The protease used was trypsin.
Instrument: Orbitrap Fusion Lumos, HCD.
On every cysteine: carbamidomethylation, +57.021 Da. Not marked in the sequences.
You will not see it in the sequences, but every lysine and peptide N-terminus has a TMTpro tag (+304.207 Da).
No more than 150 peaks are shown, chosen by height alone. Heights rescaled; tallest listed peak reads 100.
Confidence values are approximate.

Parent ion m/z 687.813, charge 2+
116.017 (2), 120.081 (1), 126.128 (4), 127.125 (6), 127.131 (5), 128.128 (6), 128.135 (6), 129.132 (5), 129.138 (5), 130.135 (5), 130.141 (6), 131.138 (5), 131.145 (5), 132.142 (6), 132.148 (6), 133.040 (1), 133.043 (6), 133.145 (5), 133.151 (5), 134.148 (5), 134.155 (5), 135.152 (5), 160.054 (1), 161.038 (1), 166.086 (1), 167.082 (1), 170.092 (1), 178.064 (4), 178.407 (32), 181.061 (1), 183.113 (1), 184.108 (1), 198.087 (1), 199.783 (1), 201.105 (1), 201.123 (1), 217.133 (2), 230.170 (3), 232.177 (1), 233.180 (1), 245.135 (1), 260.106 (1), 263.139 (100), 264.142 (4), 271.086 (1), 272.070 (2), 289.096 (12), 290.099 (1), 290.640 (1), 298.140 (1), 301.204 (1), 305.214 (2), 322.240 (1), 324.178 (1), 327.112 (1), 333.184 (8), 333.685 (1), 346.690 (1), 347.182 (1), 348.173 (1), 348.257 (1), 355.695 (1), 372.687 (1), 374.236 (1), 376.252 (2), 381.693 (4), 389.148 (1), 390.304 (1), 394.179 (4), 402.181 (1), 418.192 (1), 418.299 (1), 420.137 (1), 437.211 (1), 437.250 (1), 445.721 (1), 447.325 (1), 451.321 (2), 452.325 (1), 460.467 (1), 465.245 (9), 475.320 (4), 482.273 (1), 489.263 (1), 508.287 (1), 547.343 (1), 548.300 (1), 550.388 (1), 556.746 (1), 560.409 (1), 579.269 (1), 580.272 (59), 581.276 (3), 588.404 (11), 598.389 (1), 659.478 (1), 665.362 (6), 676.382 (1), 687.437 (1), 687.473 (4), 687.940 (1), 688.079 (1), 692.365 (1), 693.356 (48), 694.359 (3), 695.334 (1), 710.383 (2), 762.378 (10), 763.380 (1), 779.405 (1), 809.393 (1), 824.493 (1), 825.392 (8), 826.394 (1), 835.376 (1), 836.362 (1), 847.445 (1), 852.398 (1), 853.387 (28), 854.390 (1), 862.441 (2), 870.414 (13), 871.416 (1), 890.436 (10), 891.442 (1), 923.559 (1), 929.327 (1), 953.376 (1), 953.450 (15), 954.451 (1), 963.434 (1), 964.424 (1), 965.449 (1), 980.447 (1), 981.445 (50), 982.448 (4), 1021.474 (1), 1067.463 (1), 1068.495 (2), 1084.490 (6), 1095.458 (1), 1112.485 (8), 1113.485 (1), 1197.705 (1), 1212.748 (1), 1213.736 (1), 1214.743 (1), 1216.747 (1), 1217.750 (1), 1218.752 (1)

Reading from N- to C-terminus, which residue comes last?
Phenylalanine, written F.

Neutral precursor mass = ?
Using (m/z − 1.00728) × 2, the mass is 1373.611 Da.

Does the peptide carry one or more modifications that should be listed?
No reportable modification.

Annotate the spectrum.
166.086 y1 +F, 263.139 y2 +P, 394.179 y3 +M, 465.245 b1 +C, 580.272 b2 +D, 693.356 b3 +I, 853.387 b4 +C, 981.445 b5 +Q, 1112.485 b6 +M, 835.376 b4-H2O, 963.434 b5-H2O, 964.424 b5-NH3, 1095.458 b6-NH3, 437.250 a1, 665.362 a3, 825.392 a4, 953.450 a5, 1084.490 a6, 260.106 int. QM, 289.096 int. CQ, 389.148 int. DIC, 402.181 int. ICQ, 420.137 int. CQM, 120.081 immonium F, 133.043 immonium C(cam), 305.214 tag ion, 126.128 tag reporter, 127.125 tag reporter, 127.131 tag reporter, 128.128 tag reporter, 128.135 tag reporter, 129.132 tag reporter, 129.138 tag reporter, 130.135 tag reporter, 130.141 tag reporter, 131.138 tag reporter, 131.145 tag reporter, 132.142 tag reporter, 132.148 tag reporter, 133.145 tag reporter, 133.151 tag reporter, 134.148 tag reporter, 134.155 tag reporter, 135.152 tag reporter, 264.142 y2 13C, 290.099 int. CQ 13C, 581.276 b2 13C, 694.359 b3 13C, 826.394 a4 13C, 854.390 b4 13C, 954.451 a5 13C, 982.448 b5 13C, 1113.485 b6 13C

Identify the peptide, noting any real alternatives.
1) CDICQMPF: 0.99

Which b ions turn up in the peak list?
b1, b2, b3, b4, b5 and b6.

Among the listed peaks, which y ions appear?
y1, y2 and y3.

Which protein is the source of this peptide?
B-cell lymphoma/leukemia 11B (BCL11B, Q9C0K0), residues 856 to 863.

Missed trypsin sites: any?
There are none.